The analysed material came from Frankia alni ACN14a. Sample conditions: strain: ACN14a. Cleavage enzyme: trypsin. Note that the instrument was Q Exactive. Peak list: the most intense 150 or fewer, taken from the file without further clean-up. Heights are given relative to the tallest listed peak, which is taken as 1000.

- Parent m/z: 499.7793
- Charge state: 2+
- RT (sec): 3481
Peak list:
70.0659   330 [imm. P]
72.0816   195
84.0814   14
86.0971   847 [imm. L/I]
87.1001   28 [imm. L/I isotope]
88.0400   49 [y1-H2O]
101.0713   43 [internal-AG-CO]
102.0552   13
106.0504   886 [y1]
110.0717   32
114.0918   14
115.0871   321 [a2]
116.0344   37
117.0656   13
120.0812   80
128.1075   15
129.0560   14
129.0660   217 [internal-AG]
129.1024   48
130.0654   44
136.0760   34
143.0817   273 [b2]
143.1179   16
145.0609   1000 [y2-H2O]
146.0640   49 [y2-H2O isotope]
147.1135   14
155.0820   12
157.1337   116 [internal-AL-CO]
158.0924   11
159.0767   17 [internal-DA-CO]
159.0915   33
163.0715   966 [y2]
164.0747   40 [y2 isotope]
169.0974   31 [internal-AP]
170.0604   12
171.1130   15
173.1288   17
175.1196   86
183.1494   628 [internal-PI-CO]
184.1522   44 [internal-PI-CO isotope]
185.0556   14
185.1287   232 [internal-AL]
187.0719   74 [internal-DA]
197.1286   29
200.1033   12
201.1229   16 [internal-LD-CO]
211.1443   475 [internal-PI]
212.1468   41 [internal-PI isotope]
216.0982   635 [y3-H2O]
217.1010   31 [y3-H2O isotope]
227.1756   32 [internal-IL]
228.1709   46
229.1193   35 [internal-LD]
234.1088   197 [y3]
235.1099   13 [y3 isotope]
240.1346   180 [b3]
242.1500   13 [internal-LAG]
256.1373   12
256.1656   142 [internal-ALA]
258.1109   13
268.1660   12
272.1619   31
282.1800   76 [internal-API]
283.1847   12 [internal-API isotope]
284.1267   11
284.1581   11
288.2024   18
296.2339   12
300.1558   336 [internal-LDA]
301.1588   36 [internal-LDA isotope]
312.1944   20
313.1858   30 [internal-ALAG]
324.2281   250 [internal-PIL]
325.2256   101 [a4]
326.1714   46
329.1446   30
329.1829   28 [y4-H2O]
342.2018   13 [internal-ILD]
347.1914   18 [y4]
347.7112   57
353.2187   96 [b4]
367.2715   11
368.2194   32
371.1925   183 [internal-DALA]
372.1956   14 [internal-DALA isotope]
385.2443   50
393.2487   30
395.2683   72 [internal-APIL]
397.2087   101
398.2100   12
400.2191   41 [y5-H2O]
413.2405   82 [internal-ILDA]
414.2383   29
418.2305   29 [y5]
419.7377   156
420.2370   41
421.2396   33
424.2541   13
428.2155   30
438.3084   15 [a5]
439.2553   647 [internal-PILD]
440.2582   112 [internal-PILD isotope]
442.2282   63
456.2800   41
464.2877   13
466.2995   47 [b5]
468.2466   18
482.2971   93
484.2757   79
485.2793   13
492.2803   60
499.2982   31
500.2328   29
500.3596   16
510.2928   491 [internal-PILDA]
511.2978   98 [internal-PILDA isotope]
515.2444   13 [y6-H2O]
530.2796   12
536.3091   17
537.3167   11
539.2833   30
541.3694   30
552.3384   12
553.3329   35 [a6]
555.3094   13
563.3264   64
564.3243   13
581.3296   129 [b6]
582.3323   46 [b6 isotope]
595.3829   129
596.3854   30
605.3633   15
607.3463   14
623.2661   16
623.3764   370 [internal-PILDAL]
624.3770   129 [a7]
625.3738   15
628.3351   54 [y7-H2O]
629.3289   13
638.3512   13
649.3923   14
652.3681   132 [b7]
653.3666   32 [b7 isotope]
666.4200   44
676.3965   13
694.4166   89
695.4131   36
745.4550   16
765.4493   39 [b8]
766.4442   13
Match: AAPILDALAGS
Confidence: 0.99
Modifications: none
Bond coverage: 9 of 10
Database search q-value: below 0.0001
Protein's organism: Frankia alni